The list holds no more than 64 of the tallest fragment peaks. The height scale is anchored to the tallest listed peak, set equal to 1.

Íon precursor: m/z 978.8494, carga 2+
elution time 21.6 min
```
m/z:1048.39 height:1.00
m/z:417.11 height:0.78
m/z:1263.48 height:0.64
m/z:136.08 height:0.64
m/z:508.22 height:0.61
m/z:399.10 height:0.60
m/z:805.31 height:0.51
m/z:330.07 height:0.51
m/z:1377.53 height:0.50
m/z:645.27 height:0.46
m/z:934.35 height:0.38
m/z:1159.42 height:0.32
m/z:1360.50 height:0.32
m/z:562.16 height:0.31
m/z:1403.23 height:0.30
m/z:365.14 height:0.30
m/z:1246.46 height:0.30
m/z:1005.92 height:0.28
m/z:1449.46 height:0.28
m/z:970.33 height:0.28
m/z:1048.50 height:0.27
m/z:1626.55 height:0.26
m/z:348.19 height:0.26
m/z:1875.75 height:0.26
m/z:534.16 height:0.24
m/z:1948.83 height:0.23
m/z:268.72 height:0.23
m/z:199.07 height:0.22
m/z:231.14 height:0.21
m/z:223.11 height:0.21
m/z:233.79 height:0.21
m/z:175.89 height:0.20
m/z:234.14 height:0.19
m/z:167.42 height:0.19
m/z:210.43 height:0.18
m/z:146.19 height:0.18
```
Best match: C[Pyro-carbamidomethyl]GESYNSQNEC[Carbamidomethyl]HC[Carbamidomethyl]NSK
Confidence in the match: 70%
Runners-up: none of these, 30%
Assignments: y2 234.14, y3 348.19, y4 508.22, y5 645.27, y6 805.31, y7 934.35, y8 1048.39, y10 1263.48, y11 1377.53, b3 330.07, b4 417.11, b12 1449.46, y9-NH3 1159.42, y10-NH3 1246.46, y11-NH3 1360.50, b4-H2O 399.10, b5-H2O 562.16, parent-NH3^2 970.33, internal SYN 365.14, imm. Y 136.08

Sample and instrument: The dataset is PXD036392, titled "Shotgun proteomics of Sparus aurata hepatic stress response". Source species: Sparus aurata. Sample details: material: liver; trial: net handling; time: 45 days. Digestion enzyme: trypsin. Analysis was carried out on Q Exactive.